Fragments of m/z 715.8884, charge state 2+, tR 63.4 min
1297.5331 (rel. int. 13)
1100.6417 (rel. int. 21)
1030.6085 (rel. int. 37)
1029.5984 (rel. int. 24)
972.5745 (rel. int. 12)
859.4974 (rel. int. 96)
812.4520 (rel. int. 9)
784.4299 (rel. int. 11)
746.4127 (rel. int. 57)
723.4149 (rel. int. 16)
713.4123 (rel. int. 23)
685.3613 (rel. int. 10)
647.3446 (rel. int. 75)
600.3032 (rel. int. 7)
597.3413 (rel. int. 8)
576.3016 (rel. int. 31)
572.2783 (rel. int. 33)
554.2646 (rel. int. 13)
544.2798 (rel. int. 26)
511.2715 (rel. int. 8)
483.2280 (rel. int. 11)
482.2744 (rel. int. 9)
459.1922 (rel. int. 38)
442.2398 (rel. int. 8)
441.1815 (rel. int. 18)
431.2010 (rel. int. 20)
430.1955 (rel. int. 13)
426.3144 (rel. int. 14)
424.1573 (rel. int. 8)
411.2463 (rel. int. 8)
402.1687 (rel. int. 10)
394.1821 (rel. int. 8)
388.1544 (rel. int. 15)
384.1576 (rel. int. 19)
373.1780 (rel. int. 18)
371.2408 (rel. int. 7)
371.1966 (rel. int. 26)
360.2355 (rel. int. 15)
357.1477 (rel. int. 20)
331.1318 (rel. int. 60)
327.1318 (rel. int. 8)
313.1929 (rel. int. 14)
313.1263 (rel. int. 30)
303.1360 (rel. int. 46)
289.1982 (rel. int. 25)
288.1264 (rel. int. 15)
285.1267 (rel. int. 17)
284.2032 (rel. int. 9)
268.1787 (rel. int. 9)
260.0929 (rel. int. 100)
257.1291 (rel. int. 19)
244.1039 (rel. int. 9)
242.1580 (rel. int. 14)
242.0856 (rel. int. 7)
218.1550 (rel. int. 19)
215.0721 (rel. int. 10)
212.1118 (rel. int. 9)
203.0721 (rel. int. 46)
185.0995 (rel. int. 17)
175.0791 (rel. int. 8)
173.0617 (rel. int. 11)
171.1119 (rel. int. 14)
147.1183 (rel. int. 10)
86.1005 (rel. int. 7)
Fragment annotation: y_1 at 147.1183, y_2 at 218.1550, y_3 at 289.1982, y_4 at 360.2355, y_6 at 576.3016, y_7 at 647.3446, y_8 at 746.4127, y_9 at 859.4974, y_10 at 972.5745, y_11 at 1029.5984, y_12 at 1100.6417, b_2 at 203.0721, b_3 at 260.0929, b_4 at 331.1318, b_5 at 402.1687, b_6 at 459.1922, b_7 at 572.2783, b_8 at 685.3613, b_9 at 784.4299, b_3-H2O at 242.0856, b_4-H2O at 313.1263, b_5-H2O at 384.1576, b_6-H2O at 441.1815, b_7-H2O at 554.2646, a_2 at 175.0791, a_4 at 303.1360, a_6 at 431.2010, a_7 at 544.2798, int GI at 171.1119, int DG at 173.0617, int AGI at 242.1580, int GAAG at 257.1291, int GII at 284.2032, int ASE at 288.1264, int AAGI at 313.1929, int IVAS at 371.2408, imm(L/I) at 86.1005
Ranked matches:
* SDGAAGIIVASEAAAK, probability 0.99
Modified residues: none; Theoretical neutral mass: 1429.7413 Da; Mass error: +14.6 ppm; Cleavages seen: 13 of 15; Order not fixed by the main ion series: S1-D2, S11-E12

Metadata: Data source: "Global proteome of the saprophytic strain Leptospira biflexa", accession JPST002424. The study catalogues the global proteome of the saprophytic spirochete Leptospira biflexa serovar Patoc strain Patoc 1 (Paris). It compares the proteome with that of pathogenic Leptospira interrogans by orthology analysis. The runs are gel sections of SDS-PAGE lanes of L. biflexa protein samples. Experimental condition: organism: Leptospira biflexa; strain: serovar Patoc strain Patoc 1 (Paris); fraction: gel section 9. Enzyme used for proteolysis: trypsin. Mass spectrometer used: Q Exactive.